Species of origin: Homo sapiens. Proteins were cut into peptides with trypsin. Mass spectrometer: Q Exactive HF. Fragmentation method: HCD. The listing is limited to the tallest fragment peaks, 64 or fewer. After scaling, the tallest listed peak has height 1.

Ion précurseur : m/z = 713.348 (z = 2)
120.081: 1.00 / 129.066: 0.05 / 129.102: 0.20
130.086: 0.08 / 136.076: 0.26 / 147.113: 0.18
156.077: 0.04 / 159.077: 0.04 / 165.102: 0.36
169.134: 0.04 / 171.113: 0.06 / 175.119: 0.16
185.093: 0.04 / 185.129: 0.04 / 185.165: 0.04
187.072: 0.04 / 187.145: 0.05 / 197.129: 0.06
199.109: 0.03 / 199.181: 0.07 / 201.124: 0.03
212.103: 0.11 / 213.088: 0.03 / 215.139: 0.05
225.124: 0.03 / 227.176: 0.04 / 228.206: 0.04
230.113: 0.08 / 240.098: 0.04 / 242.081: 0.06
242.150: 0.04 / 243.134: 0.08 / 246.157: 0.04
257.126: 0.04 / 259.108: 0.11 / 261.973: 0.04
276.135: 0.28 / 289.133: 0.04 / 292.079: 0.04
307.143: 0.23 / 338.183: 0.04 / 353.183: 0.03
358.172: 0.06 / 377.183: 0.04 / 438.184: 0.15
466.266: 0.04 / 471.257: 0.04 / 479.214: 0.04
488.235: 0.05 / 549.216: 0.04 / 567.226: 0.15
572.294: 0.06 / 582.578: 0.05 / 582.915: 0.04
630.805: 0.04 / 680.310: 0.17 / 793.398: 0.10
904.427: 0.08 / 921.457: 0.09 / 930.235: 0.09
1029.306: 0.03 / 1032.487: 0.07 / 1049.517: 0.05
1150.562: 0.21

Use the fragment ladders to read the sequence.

From precursor m/z 713.348 and charge 2+, the neutral mass comes to 1424.681 Da.

The y series is read from the C-terminus and starts from water plus a proton (19.018):
y1 147.113: +128.095 = K
y2 307.143: +160.030 = C(+57.02)
y3 438.184: +131.041 = M
y4 567.226: +129.042 = E
y5 680.310: +113.084 = L/I
y6 793.398: +113.088 = L/I
y7 921.457: +128.059 = Q
y8 1049.517: +128.060 = Q
y9 1150.562: +101.045 = T
Gap from the last y ion to MH+: 275.13 = a gap that may be F + Q, or K + M(+15.99) (this step gives no order)

b ions: N-terminus first, starting mass one proton (1.007):
b2 276.135: +275.128 = a gap that may be F + Q, or K + M(+15.99) (this step gives no order)
b3 377.183: +101.048 = T

These steps get as far as <gap 275.128>TQQLLEMC[Carbamidomethyl]K, leaving the gaps open. Each L may be isoleucine.

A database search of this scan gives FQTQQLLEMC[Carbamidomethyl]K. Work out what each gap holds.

The gap of 275.128 is FQ, calculated 275.127.
Calculated mass 1424.679 Da; observed 1424.681 Da.

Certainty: 0.99
Explained peaks: 120.081: immonium F, 276.135: b2, 307.143: y2, 1150.562: y9, 129.102: y1-H2O, 147.113: y1, 680.310: y5, 438.184: y3, 567.226: y4, 212.103: internal-QT-H2O, 259.108: b2-NH3, 793.398: y6, 921.457: y7, 230.113: internal-QT, 904.427: y7-NH3, 130.086: y1-NH3, 243.134: internal-LE, 1032.487: y8-NH3, 199.181: internal-LL-CO, 358.172: internal-QTQ, 215.139: internal-LE-CO, 1049.517: y8, 471.257: internal-TQQL, 377.183: b3, 242.150: internal-QL, 549.216: y4-H2O, 630.805: y10-H2O++, 289.133: y2-H2O, 257.126: internal-QQ, 227.176: internal-LL, 292.079: internal-MC[Carbamidomethyl], 225.124: internal-LE-H2O